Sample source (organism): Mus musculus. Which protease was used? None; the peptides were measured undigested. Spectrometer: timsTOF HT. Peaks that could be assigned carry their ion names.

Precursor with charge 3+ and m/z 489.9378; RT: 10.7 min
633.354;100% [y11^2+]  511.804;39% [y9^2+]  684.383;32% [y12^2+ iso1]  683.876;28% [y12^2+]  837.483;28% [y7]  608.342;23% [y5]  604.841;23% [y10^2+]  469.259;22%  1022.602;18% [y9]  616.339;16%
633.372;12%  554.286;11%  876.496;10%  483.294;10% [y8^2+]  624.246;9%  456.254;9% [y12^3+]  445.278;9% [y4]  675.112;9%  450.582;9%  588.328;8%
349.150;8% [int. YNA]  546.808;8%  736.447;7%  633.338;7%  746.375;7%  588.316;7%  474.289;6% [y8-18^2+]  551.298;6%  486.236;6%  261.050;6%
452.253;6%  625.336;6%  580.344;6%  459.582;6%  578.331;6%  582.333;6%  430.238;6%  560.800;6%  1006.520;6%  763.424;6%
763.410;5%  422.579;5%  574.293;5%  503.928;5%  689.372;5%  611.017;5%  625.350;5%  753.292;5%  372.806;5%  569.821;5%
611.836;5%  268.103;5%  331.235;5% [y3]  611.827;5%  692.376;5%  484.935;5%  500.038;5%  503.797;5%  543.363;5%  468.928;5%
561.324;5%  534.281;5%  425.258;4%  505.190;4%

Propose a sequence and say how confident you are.
TTGWGKTKYNALK (confidence 0.99)